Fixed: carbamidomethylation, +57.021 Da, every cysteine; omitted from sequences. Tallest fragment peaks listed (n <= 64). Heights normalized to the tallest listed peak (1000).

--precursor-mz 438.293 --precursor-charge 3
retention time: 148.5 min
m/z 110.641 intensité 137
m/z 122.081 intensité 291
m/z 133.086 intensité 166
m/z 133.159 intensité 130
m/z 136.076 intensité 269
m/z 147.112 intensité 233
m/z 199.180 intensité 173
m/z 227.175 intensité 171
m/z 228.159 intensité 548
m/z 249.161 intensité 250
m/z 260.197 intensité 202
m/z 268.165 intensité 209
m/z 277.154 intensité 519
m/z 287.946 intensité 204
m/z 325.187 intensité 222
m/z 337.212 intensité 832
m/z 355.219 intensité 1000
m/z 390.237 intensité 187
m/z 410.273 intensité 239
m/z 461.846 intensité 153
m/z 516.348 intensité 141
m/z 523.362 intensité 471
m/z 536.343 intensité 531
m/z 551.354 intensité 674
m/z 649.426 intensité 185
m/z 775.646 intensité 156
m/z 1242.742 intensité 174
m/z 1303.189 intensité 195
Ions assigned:
147.112	y1
260.197	y2
536.343	y4
649.426	y5
268.165	b3
551.354	b6
523.362	a6
325.187	int(PGLG)
390.237	int(IIY)
136.076	immonium Y
Best match: LPGLGIIIYLLK 0.99
PTMs: none
Matched intensity: 37%
Bonds covered: 6 of 11
Protein's organism: Mus musculus
Residues the ladder does not order: L1-G3, L4-I6, Y9-L10

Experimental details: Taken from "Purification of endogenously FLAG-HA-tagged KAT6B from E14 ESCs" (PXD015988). The sample under study is from Mus musculus. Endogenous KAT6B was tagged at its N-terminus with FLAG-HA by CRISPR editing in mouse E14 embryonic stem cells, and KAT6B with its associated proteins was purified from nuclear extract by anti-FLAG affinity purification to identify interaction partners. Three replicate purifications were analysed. The protease used was trypsin. For these measurements the instrument was Orbitrap Fusion Lumos and fragmentation was done by HCD.